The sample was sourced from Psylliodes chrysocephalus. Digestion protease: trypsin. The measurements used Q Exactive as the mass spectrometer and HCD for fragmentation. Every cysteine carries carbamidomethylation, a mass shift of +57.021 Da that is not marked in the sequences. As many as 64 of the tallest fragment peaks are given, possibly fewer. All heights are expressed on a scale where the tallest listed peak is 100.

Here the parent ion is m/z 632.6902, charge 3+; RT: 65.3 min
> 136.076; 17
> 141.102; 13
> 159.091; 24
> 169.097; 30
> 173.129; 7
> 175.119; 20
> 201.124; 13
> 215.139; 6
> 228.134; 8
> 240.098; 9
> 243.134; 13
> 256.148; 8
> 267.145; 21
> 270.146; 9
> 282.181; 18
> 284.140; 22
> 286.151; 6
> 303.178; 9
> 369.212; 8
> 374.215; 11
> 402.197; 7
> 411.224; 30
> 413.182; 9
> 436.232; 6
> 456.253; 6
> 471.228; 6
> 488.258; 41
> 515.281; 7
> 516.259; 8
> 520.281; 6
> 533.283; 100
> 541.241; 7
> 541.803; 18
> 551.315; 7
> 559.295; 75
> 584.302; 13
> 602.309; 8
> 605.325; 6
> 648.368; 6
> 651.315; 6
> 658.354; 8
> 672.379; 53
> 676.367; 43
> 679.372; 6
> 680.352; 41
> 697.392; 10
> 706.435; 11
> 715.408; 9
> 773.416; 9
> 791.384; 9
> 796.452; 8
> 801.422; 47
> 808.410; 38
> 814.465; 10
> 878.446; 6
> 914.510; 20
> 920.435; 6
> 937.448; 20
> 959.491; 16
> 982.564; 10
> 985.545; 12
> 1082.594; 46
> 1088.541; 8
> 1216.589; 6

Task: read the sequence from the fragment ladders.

Precursor neutral mass is 1895.049 Da (m/z 632.6902, charge state 3+).

The y ladder begins at 19.018 (water plus a proton) and is read from the C-terminus:
y1 175.119: +156.101 = R
y2 303.178: +128.059 = Q
y3 374.215: +71.037 = A
y4 488.258: +114.043 = N
y5 559.295: +71.037 = A
y6 672.379: +113.084 = L/I
y7 801.422: +129.043 = E
y8 914.510: +113.088 = L/I
y9 985.545: +71.035 = A
y10 1082.594: +97.049 = P
Between the last y ion and the whole peptide (MH+): 813.46 = residues not identified by this step

Stepping through the b ions from the N-terminus, beginning from a proton (1.007):
b2 201.124: +200.117 = tentatively L/I + S, or T + V, order unknown
b 515.281: +314.157 = tentatively K + W, or Q + W, order unknown
b 602.309: +87.028 = S
b 715.408: +113.099 = L/I
b 814.465: +99.057 = V
b 982.564: +168.099 = tentatively A + P, order unknown

These steps get as far as [gap 200.117][gap 314.157]SLVPALELANAQR, leaving the gaps open. Leu and Ile weigh the same, so both are written L.

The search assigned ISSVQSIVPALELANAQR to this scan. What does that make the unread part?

200.117: IS, 200.116 by calculation
314.157: SVQ, 314.159 by calculation
The whole peptide comes to 1895.048 Da, against 1895.049 measured.

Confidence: 99%
Assignments:
141.10  internal PA-CO
169.10  internal PA
173.13  a2
175.12  y1
201.12  b2
215.14  internal LE-CO
228.13  internal VQ
243.13  internal LE
270.15  b3-H2O
282.18  internal PAL
286.15  y2-NH3
303.18  y2
369.21  b4-H2O
374.22  y3
402.20  internal SSVQ
411.22  internal PALE
471.23  y4-NH3
488.26  y4
515.28  b5
533.28  y10-NH3++
541.80  y10++
559.30  y5
584.30  b6-H2O
602.31  b6
672.38  y6
697.39  b7-H2O
715.41  b7
796.45  b8-H2O
801.42  y7
814.47  b8
914.51  y8
982.56  b10
985.55  y9
1082.59  y10